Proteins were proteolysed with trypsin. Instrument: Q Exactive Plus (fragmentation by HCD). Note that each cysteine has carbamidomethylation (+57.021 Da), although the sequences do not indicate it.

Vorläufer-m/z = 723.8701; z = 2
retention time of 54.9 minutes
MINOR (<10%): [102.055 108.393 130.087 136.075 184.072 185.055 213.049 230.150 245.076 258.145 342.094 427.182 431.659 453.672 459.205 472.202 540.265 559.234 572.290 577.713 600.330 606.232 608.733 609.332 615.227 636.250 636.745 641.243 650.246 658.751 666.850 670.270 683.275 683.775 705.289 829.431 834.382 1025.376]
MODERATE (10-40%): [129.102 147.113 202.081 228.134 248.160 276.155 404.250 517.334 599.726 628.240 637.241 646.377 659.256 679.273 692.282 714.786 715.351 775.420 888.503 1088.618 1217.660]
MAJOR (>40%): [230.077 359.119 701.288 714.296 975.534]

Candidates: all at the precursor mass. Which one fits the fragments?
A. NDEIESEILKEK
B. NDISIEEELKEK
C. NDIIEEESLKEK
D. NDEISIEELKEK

Candidate D, NDEISIEELKEK. Count of matched b and y ions: 12 for A, 10 for B, 8 for C and 16 for D.

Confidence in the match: very strong, 99%
Peak annotations: 147.113 is y1 | 276.155 is y2 | 404.250 is y3 | 517.334 is y4 | 646.377 is y5 | 775.420 is y6 | 888.503 is y7 | 975.534 is y8 | 1088.618 is y9 | 1217.660 is y10 | 609.332 is y10^2 | 666.850 is y11^2 | 230.077 is b2 | 359.119 is b3 | 472.202 is b4 | 559.234 is b5 | 129.102 is y1-18 | 130.087 is y1-17 | 258.145 is y2-18 | 600.330 is y10-18^2 | 213.049 is b2-17 | 342.094 is b3-17 | 202.081 is a2 | 715.351 is p-17^2 | 245.076 is int(DE) | 459.205 is int(SIEE) | 102.055 is Imm-E